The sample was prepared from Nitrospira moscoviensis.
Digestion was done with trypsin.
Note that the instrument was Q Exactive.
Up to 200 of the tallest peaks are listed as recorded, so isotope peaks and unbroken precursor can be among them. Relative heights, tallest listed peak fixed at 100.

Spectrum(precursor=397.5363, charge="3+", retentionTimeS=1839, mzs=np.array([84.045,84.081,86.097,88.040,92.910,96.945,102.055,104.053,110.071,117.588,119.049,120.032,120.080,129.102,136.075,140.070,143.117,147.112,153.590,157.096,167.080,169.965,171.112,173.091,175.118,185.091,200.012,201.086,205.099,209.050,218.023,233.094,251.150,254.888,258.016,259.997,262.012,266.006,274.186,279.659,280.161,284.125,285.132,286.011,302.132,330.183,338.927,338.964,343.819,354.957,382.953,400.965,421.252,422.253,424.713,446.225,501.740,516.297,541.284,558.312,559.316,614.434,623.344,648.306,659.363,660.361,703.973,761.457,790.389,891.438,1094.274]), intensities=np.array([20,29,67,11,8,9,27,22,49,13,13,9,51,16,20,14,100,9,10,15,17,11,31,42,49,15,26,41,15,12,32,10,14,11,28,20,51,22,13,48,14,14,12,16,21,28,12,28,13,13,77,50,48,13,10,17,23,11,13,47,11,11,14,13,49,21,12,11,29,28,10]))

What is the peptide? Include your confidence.
VAETMTHFVR
Confidence: very strong, 99%
Close rivals: none

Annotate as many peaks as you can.
y1	175.12
y2	274.19
y3	421.25
y4	558.31
y4^2	279.66
y5	659.36
y5^2	330.18
y6	790.39
y7	891.44
y7^2	446.23
b2	171.11
y4-NH3	541.28
y8-H2O^2	501.74
a2	143.12
int. AET-H2O	284.13
int. AET	302.13
imm E-H2O	84.05
imm E	102.06
imm M	104.05
imm H	110.07
imm F	120.08
y4^2+i	280.16
y3+i	422.25
y4+i	559.32
y5+i	660.36